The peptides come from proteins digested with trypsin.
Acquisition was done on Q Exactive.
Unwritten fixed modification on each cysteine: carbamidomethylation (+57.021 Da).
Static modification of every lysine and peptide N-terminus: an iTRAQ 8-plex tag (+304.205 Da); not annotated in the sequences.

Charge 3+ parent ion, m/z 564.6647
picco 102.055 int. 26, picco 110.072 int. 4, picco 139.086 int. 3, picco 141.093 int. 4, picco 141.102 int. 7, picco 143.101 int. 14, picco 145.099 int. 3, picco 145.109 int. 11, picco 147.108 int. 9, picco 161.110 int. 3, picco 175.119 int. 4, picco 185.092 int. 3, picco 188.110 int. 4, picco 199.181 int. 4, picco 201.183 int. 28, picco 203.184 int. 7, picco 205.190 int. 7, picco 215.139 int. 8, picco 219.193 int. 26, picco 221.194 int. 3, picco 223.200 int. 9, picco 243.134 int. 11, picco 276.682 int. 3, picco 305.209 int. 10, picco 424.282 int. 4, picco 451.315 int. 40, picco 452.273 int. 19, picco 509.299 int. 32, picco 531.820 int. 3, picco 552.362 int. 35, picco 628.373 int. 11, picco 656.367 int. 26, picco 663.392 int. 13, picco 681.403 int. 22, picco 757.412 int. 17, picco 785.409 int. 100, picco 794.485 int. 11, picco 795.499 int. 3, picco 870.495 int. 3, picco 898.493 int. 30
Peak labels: 102.055 imm. E | 215.139 int EI-CO | 243.134 int EI | 276.682 y2^2 | 305.209 intact tag | 424.282 a1 | 451.315 y1 | 452.273 b1 | 509.299 b2 | 552.362 y2 | 628.373 a3 | 656.367 b3 | 663.392 y3-H2O | 681.403 y3 | 757.412 a4 | 785.409 b4 | 794.485 y4 | 870.495 a5 | 898.493 b5
Likeliest peptide: FGFEIIETK [secure]
Modifications: only the fixed ones
Explained intensity: 73%
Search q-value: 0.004
Precursor neutral mass: 1690.972 Da